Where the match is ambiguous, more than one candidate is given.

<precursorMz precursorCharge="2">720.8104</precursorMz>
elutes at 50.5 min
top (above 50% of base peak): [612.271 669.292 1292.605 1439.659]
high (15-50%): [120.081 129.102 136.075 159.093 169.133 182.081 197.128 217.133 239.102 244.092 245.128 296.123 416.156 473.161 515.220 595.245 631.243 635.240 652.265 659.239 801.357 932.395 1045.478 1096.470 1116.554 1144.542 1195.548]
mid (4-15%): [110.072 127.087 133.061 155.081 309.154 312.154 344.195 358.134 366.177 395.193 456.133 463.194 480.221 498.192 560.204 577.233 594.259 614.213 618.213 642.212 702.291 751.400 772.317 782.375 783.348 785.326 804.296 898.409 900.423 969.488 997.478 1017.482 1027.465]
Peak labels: 515.220: y5 | 612.271: y6 +P | 669.292: y7 +G | 782.375: y8 +I | 244.092: b2 +DQ | 358.134: b3 +N | 473.161: b4 +D | 659.239: b5 +W | 772.317: b6 +I | 498.192: y5-NH3 | 595.245: y6-NH3 | 652.265: y7-NH3 | 456.133: b4-NH3 | 642.212: b5-NH3 | 631.243: a5 | 309.154: int PPN | 366.177: int GPPN | 416.156: int NDW | 159.093: W immonium
Peptide call: DQNDWIGPPNNNG
Conf.: 0.99
Mods: none
Calculated mass: 1439.6066 Da
Precursor error: -0.2 ppm
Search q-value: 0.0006
Precursor neutral mass: 1439.606 Da
Order not fixed by the main ion series: D1-Q2, P9-G13
Probable second peptide in the scan: FPVDDDDKIVGGY, charge 2, m/z 720.33; its peaks: 182.081: y1 | 239.102: y2 | 245.128: b2 | 296.123: y3 | 344.195: b3 | 395.193: y4 | 751.400: y7 | 804.296: b7 | 932.395: b8 | 1045.478: b9 | 1096.470: y10 | 1144.542: b10 | 1195.548: y11

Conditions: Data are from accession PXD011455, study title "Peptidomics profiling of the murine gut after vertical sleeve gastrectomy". organism=Mus musculus. Conditions of this sample: extract: 80% acetonitrile supernatant, HLB solid phase extraction, reduced and alkylated peptides. The peptides under study were measured in the absence of a protease digestion step. MS/MS acquired on Q Exactive.